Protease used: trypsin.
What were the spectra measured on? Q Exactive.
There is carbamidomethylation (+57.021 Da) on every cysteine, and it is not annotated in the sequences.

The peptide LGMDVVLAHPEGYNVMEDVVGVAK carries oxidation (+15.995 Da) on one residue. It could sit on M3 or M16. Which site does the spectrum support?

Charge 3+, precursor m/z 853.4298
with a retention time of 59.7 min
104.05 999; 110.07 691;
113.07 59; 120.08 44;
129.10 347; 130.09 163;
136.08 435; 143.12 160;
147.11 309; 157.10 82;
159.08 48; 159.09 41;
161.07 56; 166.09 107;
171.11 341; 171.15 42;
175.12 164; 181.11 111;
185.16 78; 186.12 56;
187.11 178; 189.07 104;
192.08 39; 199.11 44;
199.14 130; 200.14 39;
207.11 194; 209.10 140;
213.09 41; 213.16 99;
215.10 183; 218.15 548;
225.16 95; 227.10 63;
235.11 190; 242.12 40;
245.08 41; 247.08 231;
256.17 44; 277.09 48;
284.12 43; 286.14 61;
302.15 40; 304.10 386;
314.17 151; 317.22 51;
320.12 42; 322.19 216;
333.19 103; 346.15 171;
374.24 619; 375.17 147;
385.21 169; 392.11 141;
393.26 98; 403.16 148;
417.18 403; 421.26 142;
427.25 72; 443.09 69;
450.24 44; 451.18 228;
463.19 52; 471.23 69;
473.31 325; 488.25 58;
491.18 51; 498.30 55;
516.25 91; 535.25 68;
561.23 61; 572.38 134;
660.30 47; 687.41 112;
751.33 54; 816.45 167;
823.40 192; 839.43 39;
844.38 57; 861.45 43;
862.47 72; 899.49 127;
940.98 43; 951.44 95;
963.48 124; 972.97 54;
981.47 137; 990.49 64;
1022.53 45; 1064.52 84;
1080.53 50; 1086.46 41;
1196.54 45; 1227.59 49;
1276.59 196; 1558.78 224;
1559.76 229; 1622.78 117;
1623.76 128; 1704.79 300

Site: M16. Peptide: LGMDVVLAHPEGYNVM(+15.99)EDVVGVAK. b4 at 417.18, y9 at 963.48 and y15 at 1622.78 will fit M16 but will not fit M3.

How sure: very strong, 99%
Fragment matches: 104.05 [immonium M]; 110.07 [immonium H]; 129.10 [y1-H2O]; 130.09 [y1-NH3]; 136.08 [immonium Y]; 143.12 [a2]; 147.11 [y1]; 157.10 [VG internal]; 161.07 [GM-CO internal]; 171.11 [b2]; 171.15 [VV-CO internal]; 181.11 [AH-CO internal]; 185.16 [VL-CO internal]; 187.11 [DV-CO internal]; 189.07 [GM internal]; 199.11 [PE-CO internal]; 199.14 [VV internal]; 200.14 [y2-H2O]; 209.10 [AH internal]; 213.16 [VL internal]; 215.10 [DV internal]; 218.15 [y2]; 227.10 [PE internal]; 245.08 [ED internal]; 247.08 [MD internal]; 256.17 [VVG internal]; 277.09 [M(+15.99)E internal]; 284.12 [PEG internal]; 302.15 [b3]; 304.10 [GMD internal]; 314.17 [DVV internal]; 317.22 [y3]; 322.19 [LAH internal]; 374.24 [y4]; 392.11 [M(+15.99)ED internal]; 403.16 [GMDV internal]; 417.18 [b4]; 421.26 [VLAH internal]; 427.25 [DVVL internal]; 473.31 [y5]; 488.25 [a5]; 491.18 [VM(+15.99)ED internal]; 516.25 [b5]; 561.23 [PEGYN internal]; 572.38 [y6]; 660.30 [PEGYNV internal]; 687.41 [y7]; 816.45 [y8]; 899.49 [y9-CH4SO]; 963.48 [y9]; 1558.78 [y15-CH4SO]; 1622.78 [y15]